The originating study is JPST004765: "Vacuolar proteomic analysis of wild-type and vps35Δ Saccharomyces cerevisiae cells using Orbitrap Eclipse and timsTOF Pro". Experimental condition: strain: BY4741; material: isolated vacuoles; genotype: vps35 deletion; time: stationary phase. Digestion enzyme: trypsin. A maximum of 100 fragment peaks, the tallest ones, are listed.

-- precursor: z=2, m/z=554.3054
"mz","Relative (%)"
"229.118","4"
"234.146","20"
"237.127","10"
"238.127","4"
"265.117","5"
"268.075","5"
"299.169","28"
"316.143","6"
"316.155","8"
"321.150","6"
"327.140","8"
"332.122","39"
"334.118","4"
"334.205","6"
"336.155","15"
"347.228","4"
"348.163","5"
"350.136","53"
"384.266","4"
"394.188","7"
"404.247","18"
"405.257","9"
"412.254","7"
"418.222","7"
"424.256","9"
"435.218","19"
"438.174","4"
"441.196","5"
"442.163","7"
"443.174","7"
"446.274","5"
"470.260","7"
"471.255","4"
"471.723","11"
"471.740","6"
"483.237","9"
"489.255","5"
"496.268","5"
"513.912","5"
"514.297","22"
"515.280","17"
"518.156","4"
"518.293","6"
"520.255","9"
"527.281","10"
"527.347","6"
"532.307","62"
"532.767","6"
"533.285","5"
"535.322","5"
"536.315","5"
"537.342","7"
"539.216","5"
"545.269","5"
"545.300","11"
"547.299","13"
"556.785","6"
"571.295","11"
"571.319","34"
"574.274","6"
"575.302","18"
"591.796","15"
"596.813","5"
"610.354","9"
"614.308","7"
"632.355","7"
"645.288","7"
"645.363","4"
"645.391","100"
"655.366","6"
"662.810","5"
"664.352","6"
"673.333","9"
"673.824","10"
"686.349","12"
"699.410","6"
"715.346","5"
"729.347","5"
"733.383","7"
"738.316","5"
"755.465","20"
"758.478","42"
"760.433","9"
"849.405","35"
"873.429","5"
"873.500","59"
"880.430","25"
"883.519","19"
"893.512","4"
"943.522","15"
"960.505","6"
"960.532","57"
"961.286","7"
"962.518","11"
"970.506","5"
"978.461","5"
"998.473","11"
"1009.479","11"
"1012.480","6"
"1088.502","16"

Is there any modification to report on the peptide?
No modifications to list.

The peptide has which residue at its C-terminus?
Lysine (K).

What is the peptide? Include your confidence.
FSDIIQGISK - 99%

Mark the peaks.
{"y2": 234.15, "y3": 347.23, "y4": 404.25, "y5": 532.31, "y6": 645.39, "y7": 758.48, "y8": 873.50, "y9": 960.53, "b3": 350.14, "y5-H2O": 514.30, "y5-NH3": 515.28, "b3-H2O": 332.12, "b6-H2O": 686.35, "prec-H2O 2+": 545.30, "DI internal": 229.12, "IQG internal": 299.17, "SDI internal": 316.16, "IIQG internal": 412.25, "DIIQ internal": 470.26, "y4 M+1": 405.26, "DIIQ internal M+1": 471.26}

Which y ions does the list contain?
y2, y3, y4, y5, y6, y7, y8 and y9.

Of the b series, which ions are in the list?
b3.

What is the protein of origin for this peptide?
Condensin complex subunit 2 (BRN1, P38170), residues 692 to 701.